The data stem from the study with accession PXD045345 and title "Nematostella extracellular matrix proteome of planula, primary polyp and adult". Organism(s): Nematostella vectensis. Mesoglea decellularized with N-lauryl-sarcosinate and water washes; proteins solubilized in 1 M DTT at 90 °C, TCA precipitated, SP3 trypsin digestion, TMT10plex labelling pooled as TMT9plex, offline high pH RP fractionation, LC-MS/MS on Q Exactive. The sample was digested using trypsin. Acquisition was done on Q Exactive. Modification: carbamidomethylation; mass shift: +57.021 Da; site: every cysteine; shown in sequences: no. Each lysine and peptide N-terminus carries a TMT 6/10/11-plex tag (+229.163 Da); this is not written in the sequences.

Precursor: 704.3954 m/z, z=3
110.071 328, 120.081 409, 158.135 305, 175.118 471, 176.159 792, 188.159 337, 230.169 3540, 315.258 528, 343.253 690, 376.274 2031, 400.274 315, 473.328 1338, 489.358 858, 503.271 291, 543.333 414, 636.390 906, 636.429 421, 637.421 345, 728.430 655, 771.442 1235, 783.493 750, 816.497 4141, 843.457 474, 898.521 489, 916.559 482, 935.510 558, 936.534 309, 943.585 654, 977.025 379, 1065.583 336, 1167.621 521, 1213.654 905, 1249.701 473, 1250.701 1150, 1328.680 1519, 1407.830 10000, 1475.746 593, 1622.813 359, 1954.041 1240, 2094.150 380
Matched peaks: y1 = 376.274, y2 = 489.358, y3 = 636.429, y4 = 783.493, y5 = 898.521, y8 = 1167.621, b3 = 816.497, b7 = 1213.654, b8 = 1328.680, b9 = 1475.746, b10 = 1622.813, immonium F = 120.081, tag ion = 230.169
Top candidate: NKDQPGDDFFIK (confidence 0.99)
Modified residues: only the fixed ones; Molecular formula: C88[13C]12H154N19[15N]3O27; Monoisotopic mass: 2110.1667 Da; Precursor mass error: -1.1 ppm; Intensity explained: 39%; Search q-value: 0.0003; Protein: Tight junction protein ZO-1 (NEMVEDRAFT_v1g242549, A7S398); Residues: 118-129; Neutral mass: 2110.164 Da; Order not fixed by the main ion series: N1-D3, P5-D7